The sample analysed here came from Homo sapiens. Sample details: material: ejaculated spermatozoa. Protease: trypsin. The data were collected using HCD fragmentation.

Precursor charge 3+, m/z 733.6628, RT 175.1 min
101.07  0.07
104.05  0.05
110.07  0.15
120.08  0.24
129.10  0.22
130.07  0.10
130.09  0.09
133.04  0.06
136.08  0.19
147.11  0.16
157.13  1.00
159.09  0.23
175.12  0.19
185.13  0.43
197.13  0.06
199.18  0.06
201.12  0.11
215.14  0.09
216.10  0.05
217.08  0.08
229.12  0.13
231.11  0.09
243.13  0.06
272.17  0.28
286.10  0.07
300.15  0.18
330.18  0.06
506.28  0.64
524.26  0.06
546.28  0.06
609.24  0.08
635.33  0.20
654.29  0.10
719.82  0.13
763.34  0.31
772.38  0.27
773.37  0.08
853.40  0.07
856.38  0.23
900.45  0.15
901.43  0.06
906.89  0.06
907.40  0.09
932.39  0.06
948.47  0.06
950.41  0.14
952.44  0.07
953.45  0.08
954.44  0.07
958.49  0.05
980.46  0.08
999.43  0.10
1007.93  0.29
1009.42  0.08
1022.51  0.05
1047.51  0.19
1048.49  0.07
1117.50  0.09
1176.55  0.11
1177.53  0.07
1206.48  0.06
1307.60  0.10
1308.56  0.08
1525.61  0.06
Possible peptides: {"ALDSTWSMMEFQHEPHPR": 0.99}
Elemental formula: C96H139N27O29S2; Error: -0.4 ppm; Explained intensity: 68%; Protein match: Dynein axonemal heavy chain 17 (DNAH17, Q9UFH2); Position in protein: 1416-1433; Observed mass: 2197.967 Da; Stretches of unproven order: A1-L2, P15-H16
Ion assignments: imm Q = 101.07; imm M = 104.05; imm H = 110.07; imm F = 120.08; a2+ = 157.13; imm W = 159.09; y1+ = 175.12; b2+ = 185.13; internal LD-CO = 201.12; internal LD = 229.12; y2+ = 272.17; b3+ = 300.15; y4+ = 506.28; y8++ = 524.26; y5+ = 635.33; y10++ = 654.29; y11++ = 719.82; y12++ = 763.34; y6+ = 772.38; y13++ = 856.38; y7+ = 900.45; y14++ = 906.89; y15++ = 950.41; y16-NH3++ = 999.43; y16++ = 1007.93; y8+ = 1047.51; y9+ = 1176.55; y10+ = 1307.60